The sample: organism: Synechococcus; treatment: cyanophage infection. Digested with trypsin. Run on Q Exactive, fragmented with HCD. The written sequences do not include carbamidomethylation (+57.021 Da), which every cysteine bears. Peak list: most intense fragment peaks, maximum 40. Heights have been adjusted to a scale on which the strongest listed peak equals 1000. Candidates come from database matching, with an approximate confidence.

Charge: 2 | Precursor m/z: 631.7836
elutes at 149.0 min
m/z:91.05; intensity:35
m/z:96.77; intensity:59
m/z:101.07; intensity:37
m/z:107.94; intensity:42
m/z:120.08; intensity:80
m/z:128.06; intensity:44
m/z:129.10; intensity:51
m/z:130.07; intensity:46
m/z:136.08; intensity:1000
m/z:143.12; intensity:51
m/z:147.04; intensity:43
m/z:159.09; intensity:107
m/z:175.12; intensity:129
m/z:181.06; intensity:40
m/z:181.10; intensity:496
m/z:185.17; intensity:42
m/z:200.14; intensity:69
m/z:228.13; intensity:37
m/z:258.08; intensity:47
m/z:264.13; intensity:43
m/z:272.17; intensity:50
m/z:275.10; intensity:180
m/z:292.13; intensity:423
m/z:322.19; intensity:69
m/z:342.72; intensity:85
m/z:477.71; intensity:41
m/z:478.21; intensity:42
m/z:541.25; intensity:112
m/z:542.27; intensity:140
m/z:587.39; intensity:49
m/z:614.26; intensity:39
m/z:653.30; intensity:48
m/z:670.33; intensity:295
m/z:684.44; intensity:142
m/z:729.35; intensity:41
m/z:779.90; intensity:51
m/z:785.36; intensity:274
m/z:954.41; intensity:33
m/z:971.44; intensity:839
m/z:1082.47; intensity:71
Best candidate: YQWDQGYFR (confident, 99%)
Elemental formula: C60H75N15O16; Theoretical neutral mass: 1261.5516 Da; Cleavages seen: 6 of 8; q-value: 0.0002; Observed mass: 1261.553 Da; Residues the ladder does not order: Y1-Q2, G6-Y7
Annotation: [(175.12, "y1"), (322.19, "y2"), (542.27, "y4"), (670.33, "y5"), (785.36, "y6"), (971.44, "y7"), (292.13, "b2"), (478.21, "b3"), (653.30, "y5-NH3"), (954.41, "y7-NH3"), (477.71, "y7-NH3 2+"), (1082.47, "y8-NH3"), (541.25, "y8-H2O 2+"), (275.10, "b2-NH3"), (264.13, "a2"), (101.07, "Imm-Q"), (120.08, "Imm-F"), (136.08, "Imm-Y"), (159.09, "Imm-W")]